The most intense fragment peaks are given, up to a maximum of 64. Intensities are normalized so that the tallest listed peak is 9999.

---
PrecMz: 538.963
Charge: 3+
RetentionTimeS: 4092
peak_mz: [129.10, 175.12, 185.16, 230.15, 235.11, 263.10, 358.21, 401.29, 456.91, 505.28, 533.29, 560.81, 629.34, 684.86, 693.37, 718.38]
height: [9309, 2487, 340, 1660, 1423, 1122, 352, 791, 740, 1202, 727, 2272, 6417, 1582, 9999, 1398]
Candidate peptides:
1. TKQHAFTREDLLR: 90%
Molecular formula: C70H115N23O21
Cleavages seen: 6 of 12
Organism: Pseudomonas putida
Order not shown by the fragments: A5-D10
Fragment assignments: 693.37 (y11^2) | 629.34 (y10^2) | 175.12 (y1) | 560.81 (y9^2) | 230.15 (b2) | 684.86 (y11-17^2) | 505.28 (y12^3) | 401.29 (y3) | 358.21 (b3)

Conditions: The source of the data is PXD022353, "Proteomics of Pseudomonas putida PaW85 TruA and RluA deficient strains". The sample is from Pseudomonas putida KT2440. Experimental condition: strain: PaW85 (KT2440 isogenic); material: whole cells; genotype: rluA deletion; medium: M9 glucose + casamino acids; time: mid-log phase. Protease: trypsin. The experiment used LTQ Orbitrap XL as its mass spectrometer.